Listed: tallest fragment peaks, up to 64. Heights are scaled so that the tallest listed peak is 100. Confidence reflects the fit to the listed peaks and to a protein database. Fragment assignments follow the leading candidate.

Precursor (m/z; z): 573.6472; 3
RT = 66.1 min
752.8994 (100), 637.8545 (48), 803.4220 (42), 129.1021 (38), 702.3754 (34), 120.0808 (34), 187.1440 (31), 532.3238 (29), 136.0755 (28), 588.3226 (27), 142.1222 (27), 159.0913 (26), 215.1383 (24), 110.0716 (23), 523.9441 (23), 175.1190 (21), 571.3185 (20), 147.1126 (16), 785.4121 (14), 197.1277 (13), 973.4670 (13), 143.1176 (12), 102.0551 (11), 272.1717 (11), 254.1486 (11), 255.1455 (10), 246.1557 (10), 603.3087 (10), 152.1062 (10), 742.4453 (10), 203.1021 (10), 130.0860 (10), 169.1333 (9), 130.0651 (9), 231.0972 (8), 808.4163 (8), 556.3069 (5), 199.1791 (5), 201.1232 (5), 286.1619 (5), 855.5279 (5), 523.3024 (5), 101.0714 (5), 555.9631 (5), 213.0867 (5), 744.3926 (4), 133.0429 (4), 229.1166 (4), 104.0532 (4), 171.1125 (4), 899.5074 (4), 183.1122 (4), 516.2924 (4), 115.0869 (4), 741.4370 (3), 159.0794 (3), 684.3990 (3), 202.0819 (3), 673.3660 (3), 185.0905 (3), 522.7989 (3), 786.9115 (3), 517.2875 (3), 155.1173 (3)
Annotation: 101.0714 (imm(Q)), 102.0551 (imm(E)), 104.0532 (imm(M)), 120.0808 (imm(F)), 175.1190 (y1), 185.0905 (int TT-H2O), 187.1440 (a2), 197.1277 (b2-H2O), 201.1232 (int EV-CO), 203.1021 (int TT), 213.0867 (int TE-H2O), 215.1383 (b2), 229.1166 (int EV), 231.0972 (int TE), 255.1455 (y2-NH3), 272.1717 (y2), 522.7989 (y8²⁺), 532.3238 (y4), 588.3226 (y9²⁺), 637.8545 (y10²⁺), 702.3754 (y11²⁺), 744.3926 (y12-NH3²⁺), 752.8994 (y12²⁺), 803.4220 (y13²⁺), 899.5074 (y7-NH3)
Leading candidate: LTTEVMQIRDFLPR (very strong)
Mods: none
Formula: C76H127N21O22S
Matched intensity: 55%
Bonds covered: 9 of 13
Species: Homo sapiens
Observed mass: 1717.920 Da
Stretches of unproven order: Q7-D10, F11-L12

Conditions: Sample from Homo sapiens. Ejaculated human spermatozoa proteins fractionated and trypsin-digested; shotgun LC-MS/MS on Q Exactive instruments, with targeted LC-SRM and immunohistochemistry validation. Conditions of this sample: material: ejaculated spermatozoa. Protease: trypsin. Fragmentation = HCD.